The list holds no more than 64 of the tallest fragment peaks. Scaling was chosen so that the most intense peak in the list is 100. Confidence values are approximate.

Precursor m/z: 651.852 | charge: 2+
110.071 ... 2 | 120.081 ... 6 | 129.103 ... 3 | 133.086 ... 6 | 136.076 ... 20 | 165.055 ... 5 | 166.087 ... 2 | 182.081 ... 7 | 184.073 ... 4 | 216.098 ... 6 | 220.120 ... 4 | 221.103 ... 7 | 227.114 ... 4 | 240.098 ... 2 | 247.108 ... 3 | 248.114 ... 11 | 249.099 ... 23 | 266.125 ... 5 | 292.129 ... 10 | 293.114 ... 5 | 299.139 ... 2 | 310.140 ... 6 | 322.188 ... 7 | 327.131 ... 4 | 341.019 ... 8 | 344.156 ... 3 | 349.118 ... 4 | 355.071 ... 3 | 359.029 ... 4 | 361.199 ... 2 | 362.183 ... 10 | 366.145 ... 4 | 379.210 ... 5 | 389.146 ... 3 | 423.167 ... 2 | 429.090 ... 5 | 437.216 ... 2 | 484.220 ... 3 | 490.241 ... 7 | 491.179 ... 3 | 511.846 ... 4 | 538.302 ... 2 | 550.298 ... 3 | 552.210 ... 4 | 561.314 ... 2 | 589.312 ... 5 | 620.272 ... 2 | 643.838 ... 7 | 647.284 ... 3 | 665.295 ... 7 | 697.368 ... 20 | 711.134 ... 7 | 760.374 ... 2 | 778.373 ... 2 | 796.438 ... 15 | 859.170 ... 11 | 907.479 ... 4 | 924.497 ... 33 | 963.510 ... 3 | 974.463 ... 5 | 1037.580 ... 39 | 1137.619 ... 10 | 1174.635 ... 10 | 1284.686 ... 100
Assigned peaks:
166.09 → y1 +F
322.19 → y2 +R
437.22 → y3 +D
550.30 → y4 +I
697.37 → y5 +F
796.44 → y6 +V
924.50 → y7 +Q
1037.58 → y8 +I
1174.64 → y9 +H
266.13 → b2 +QH
379.21 → b3 +I
1137.62 → b9
248.11 → b2-18
249.10 → b2-17
361.20 → b3-18
362.18 → b3-17
490.24 → b4-17
589.31 → b5-17
963.51 → b8-18
110.07 → imm. H
120.08 → imm. F
Sequences that fit:
1. QHIQVFIDRF (confidence 99%)
Calculated monoisotopic mass: 1301.6881 Da | Protein: ATP-binding cassette sub-family F member 3 (ABCF3, Q9NUQ8) | Protein positions: 435-444 | Taxon: Homo sapiens | Observed mass: 1301.689 Da | Order taken from the database: none

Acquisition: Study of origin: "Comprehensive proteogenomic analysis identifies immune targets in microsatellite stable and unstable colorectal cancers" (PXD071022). The sample comes from Homo sapiens. Protease: none. Measurements were performed with Orbitrap Ascend as the instrument.